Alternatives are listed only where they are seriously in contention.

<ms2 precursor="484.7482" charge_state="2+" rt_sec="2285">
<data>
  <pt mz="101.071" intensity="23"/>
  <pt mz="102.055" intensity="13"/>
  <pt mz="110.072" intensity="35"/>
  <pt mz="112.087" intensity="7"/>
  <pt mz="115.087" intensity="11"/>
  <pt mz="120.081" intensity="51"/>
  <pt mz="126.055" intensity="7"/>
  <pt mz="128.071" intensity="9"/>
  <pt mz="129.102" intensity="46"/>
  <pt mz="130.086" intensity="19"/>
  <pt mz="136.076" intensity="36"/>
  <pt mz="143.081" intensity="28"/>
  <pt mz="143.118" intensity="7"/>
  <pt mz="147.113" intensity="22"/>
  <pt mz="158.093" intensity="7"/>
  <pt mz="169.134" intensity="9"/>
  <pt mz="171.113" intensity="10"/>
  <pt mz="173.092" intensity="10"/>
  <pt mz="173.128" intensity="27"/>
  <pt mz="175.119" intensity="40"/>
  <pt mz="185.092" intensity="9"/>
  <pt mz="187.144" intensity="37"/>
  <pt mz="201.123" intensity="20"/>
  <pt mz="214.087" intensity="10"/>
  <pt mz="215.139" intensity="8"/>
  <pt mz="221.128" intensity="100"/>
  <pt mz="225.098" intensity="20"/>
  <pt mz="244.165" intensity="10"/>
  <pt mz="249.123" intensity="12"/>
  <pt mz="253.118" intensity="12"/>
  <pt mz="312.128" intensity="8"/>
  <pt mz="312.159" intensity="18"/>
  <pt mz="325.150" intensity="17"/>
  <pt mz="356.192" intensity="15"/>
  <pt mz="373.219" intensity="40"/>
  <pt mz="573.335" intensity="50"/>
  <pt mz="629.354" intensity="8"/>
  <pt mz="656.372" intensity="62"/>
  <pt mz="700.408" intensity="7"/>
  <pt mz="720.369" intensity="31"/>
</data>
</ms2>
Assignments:
175.119 y1 +R
373.219 y3 +PT
573.335 y5 +SL
720.369 y6 +M[+15.9949]
249.123 b2 +TF
158.093 y1-NH3
356.192 y3-NH3
656.372 y6-CH4SO
221.128 a2
112.087 imm(R-NH3)
120.081 imm(F)
Suggested sequence: TFM[+15.9949]SLPTR
Chance of being right: 99%
Other contenders: -
Molecular formula: C42H69N11O13S
Theoretical neutral mass: 967.4797 Da
Mass error: +2.2 ppm
Bond coverage: 4 of 7
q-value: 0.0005
Observed mass: 967.482 Da
Order taken from the database: T1-F2, S4-L5, P6-T7

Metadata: Biological source: Drosophila melanogaster. Digested with trypsin. Instrument: Q Exactive (fragmentation by HCD).